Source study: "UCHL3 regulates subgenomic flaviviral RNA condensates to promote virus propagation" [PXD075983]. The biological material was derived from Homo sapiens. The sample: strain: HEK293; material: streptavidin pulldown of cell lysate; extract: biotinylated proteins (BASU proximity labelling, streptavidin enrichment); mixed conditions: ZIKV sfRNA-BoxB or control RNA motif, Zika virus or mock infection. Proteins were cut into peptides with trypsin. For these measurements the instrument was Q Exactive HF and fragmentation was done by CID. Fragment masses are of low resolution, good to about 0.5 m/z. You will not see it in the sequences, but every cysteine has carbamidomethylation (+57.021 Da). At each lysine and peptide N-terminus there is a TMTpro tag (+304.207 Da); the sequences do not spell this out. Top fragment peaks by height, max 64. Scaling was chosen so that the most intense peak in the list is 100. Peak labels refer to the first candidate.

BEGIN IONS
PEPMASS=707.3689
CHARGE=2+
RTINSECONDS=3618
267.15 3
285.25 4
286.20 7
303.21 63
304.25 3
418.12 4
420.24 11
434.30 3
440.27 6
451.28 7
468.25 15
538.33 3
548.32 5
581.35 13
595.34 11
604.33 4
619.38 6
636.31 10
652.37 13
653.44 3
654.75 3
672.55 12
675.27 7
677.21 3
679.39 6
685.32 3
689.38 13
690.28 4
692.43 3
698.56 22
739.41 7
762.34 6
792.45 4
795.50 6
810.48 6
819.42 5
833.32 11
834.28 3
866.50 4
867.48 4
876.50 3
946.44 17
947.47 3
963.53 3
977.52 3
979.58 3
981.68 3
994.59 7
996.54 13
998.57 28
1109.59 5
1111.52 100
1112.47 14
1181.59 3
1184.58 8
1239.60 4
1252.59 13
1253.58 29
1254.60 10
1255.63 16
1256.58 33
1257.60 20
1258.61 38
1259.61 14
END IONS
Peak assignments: y2 +QR = 303.21, y3 +D = 418.12, y5 +GE = 604.33, y6 +A = 675.27, y7 +S = 762.34, y8 +A = 833.32, y9 +L = 946.44, b1 +Y = 468.25, b2 +L = 581.35, b3 +A = 652.37, b4 +S = 739.41, b5 +A = 810.48, b6 +G = 867.48, b7 +E = 996.54, b8 +D = 1111.52, b9 +Q = 1239.60, y2-NH3 = 286.20, b5-H2O = 792.45, a1 = 440.27, prec-H2O++ = 698.56, b3 13C = 653.44, y8 13C = 834.28, y9 13C = 947.47, b8 13C = 1112.47
Call: YLASAGEDQR
Probability: 99%
Calculated monoisotopic mass: 1412.7220 Da; Protein: TAF5-like RNA polymerase II p300/CBP-associated factor-associated factor 65 kDa subunit 5L (TAF5L, O75529); Species: Homo sapiens; Precursor neutral mass: 1412.723 Da; Residues the ladder does not order: none